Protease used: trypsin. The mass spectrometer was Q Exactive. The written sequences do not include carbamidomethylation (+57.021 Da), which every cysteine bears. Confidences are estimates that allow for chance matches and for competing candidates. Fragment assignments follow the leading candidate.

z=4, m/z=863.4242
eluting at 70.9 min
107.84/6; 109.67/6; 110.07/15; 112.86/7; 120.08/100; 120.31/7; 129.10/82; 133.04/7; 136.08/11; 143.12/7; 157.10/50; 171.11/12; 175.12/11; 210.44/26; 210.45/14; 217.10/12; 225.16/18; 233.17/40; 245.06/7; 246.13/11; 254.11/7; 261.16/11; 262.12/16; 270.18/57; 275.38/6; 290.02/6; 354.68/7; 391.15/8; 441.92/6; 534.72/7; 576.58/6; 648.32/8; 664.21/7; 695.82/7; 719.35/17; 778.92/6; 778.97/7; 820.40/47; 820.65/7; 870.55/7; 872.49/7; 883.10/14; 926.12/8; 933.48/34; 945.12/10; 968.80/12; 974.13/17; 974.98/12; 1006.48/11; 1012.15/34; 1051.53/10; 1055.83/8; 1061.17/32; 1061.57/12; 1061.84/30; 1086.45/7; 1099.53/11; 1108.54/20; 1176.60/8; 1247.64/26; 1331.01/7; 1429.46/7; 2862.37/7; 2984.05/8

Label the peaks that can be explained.
ion	m/z
y1	175.12
y6	648.32
y7	719.35
y8	820.40
y9	933.48
y10	1061.57
y11	1176.60
y12	1247.64
y21++	1108.54
y25+++	883.10
y26+++	926.12
y27+++	945.12
y28+++	974.13
y29+++	1012.15
y30+++	1061.17
b2	157.10
b3	270.18
y21-H2O++	1099.53
a2	129.10
internal-GL-CO	143.12
internal-GL	171.11
internal-LF-CO	233.17
internal-LF	261.16
internal-FN	262.12
H immonium	110.07
F immonium	120.08

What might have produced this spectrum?
GVLFNSGEFNGLDHEAAFNAIADKLTAMGVGER (confidence 0.99)

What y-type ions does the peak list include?
y1, y6, y7, y8, y9, y10, y11, y12, y21, y25, y26, y27, y28, y29 and y30.

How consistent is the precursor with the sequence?
Calculation gives m/z 863.4241, hence an error of +0.1 ppm.

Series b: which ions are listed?
b2 and b3.

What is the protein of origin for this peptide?
Leucine--tRNA ligase (leuS, Q8XBN8), residues 379 to 411.